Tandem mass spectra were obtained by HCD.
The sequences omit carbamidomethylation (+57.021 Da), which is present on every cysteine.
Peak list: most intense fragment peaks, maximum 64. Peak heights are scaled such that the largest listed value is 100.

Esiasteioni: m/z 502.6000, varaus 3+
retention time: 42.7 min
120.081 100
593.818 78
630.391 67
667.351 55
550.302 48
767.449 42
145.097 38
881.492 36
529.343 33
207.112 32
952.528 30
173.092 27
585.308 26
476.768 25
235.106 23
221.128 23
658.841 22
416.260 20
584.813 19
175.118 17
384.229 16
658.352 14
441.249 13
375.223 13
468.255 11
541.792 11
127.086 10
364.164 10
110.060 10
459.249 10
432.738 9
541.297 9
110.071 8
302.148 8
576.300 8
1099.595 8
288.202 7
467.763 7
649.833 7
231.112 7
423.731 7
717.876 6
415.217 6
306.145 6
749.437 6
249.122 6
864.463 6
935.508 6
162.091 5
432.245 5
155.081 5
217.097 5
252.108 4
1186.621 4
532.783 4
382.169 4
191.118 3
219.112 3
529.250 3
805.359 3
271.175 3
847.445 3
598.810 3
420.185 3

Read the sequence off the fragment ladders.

The neutral mass is 1504.778 Da for the 3+ precursor at m/z 502.6000.

Here is the y series, read from the C-terminus and starting from water plus a proton (19.018):
y1 175.118: +156.100 = R
y2 288.202: +113.084 = L/I
y3 416.260: +128.058 = Q
y4 529.343: +113.083 = L/I
y5 630.391: +101.048 = T
y6 767.449: +137.058 = H
y7 881.492: +114.043 = N
y8 952.528: +71.036 = A
y9 1099.595: +147.067 = F
y10 1186.621: +87.026 = S
From the final y ion to the whole peptide (MH+): 319.16 = possibly R + Y (order not shown)

The steps fix {319.16}SFANHTLQLR, where a mass stands for residues that they leave open. Any L could be I.

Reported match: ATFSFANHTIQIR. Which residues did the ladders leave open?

The gap of 319.16 is ATF, calculated 319.153.
Calculated mass 1504.779 Da; observed 1504.778 Da.

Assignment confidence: 99%
Interpreted peaks: immonium H at 110.071 | immonium F at 120.081 | a(2) at 145.097 | b(2)-H2O at 155.081 | b(2) at 173.092 | y(1) at 175.118 | FA-CO internal at 191.118 | FS-CO internal at 207.112 | FS-H2O internal at 217.097 | FA internal at 219.112 | TF-CO internal at 221.128 | TF-H2O internal at 231.112 | FS internal at 235.106 | TF internal at 249.122 | NH internal at 252.108 | y(2)-NH3 at 271.175 | y(2) at 288.202 | b(3)-H2O at 302.148 | SFA internal at 306.145 | y(6)-H2O^2 at 375.223 | y(6)^2 at 384.229 | y(3) at 416.260 | SFAN internal at 420.185 | y(7)-H2O^2 at 432.245 | y(7)-NH3^2 at 432.738 | y(7)^2 at 441.249 | y(8)-H2O^2 at 467.763 | y(8)-NH3^2 at 468.255 | y(8)^2 at 476.768 | y(4) at 529.343 | y(9)-H2O^2 at 541.297 | y(9)-NH3^2 at 541.792 | y(9)^2 at 550.302 | y(10)-H2O^2 at 584.813 | y(10)-NH3^2 at 585.308 | y(10)^2 at 593.818 | y(5) at 630.391 | y(11)-H2O^2 at 658.352 | y(11)-NH3^2 at 658.841 | y(11)^2 at 667.351 | y(12)^2 at 717.876 | y(6)-H2O at 749.437 | y(6) at 767.449 | y(7)-NH3 at 864.463 | y(7) at 881.492 | y(8)-NH3 at 935.508 | y(8) at 952.528 | y(9) at 1099.595 | y(10) at 1186.621